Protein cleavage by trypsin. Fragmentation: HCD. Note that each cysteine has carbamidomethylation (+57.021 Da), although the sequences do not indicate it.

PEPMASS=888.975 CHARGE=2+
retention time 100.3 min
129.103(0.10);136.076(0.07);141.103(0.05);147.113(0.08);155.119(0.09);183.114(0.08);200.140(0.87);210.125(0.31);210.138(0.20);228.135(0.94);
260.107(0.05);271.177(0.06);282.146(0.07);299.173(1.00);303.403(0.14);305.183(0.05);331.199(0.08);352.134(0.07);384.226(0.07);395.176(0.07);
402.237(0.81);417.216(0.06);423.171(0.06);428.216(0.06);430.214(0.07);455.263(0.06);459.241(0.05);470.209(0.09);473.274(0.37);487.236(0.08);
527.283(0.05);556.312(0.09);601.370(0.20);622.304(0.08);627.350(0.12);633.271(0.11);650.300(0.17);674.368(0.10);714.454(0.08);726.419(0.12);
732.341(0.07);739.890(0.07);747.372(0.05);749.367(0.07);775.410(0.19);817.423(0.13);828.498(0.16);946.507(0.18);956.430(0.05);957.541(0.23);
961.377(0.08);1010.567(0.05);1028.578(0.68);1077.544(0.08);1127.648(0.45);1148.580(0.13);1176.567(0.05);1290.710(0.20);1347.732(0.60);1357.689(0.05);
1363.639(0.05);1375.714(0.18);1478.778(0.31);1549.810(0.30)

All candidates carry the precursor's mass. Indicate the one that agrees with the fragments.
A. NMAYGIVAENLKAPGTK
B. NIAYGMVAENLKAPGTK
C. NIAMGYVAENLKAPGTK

Selected: C, NIAMGYVAENLKAPGTK.

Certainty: firm
Assigned peaks: 129.103 (y1-H2O); 136.076 (imm(Y)); 147.113 (y1); 200.140 (a2); 210.125 (b2-H2O); 228.135 (b2); 260.107 (AMG internal); 271.177 (a3); 282.146 (b3-NH3); 299.173 (b3); 305.183 (y3); 352.134 (MGY internal); 384.226 (y4-H2O); 402.237 (y4); 423.171 (AMGY internal); 428.216 (AENL internal); 430.214 (b4); 455.263 (y5-H2O); 459.241 (a5); 470.209 (b5-NH3); 473.274 (y5); 487.236 (b5); 601.370 (y6); 622.304 (a6); 633.271 (b6-NH3); 650.300 (b6); 674.368 (y13++); 714.454 (y7); 732.341 (b7-NH3); 739.890 (y14++); 749.367 (b7); 775.410 (y15++); 828.498 (y8); 957.541 (y9); 1010.567 (y10-H2O); 1028.578 (y10); 1127.648 (y11); 1148.580 (a11); 1176.567 (b11); 1290.710 (y12); 1347.732 (y13); 1357.689 (b13-H2O); 1375.714 (b13); 1478.778 (y14); 1549.810 (y15)